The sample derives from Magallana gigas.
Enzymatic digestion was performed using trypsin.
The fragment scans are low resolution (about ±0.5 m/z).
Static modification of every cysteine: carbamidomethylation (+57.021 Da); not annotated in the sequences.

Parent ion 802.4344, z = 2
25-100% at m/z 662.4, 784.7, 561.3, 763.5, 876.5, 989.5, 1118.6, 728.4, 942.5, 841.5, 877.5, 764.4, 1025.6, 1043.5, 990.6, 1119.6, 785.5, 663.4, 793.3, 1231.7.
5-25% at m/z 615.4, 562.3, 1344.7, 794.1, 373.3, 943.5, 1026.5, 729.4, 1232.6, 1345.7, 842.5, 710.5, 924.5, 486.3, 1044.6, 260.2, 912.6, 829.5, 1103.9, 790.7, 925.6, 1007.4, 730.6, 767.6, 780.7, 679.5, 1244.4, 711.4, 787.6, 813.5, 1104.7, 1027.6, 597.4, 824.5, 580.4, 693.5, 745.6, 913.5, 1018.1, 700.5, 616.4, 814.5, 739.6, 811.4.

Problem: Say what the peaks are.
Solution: y_5+ = 561.3 | y_6+ = 662.4 | y_7+ = 763.5 | y_8+ = 876.5 | y_9+ = 989.5 | y_10+ = 1118.6 | y_11+ = 1231.7 | y_12+ = 1344.7 | b_2+ = 260.2 | b_3+ = 373.3 | b_4+ = 486.3 | b_5+ = 615.4 | b_6+ = 728.4 | b_7+ = 841.5 | b_8+ = 942.5 | b_9+ = 1043.5 | b_5-H2O+ = 597.4 | b_6-H2O+ = 710.5 | b_7-NH3+ = 824.5 | b_8-H2O+ = 924.5 | b_9-H2O+ = 1025.6 | a_6+ = 700.5 | a_7+ = 813.5 | precursor-H2O++ = 793.3 | y_5+ 13C = 562.3 | y_6+ 13C = 663.4 | b_6+ 13C = 729.4 | y_7+ 13C = 764.4 | b_7+ 13C = 842.5 | y_8+ 13C = 877.5 | b_8-H2O+ 13C = 925.6 | b_8+ 13C = 943.5 | y_9+ 13C = 990.6 | b_9-H2O+ 13C = 1026.5 | b_9+ 13C = 1044.6 | y_10+ 13C = 1119.6 | y_11+ 13C = 1232.6 | y_12+ 13C = 1345.7

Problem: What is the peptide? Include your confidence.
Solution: MQLLEIITTPETSK (near certain)

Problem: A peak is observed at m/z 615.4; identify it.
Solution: For m/z 615.4, the assignment is b_5+: the first 5 residues (MQLLE), charge 1+.

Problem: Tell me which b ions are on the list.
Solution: b2, b3, b4, b5, b6, b7, b8 and b9.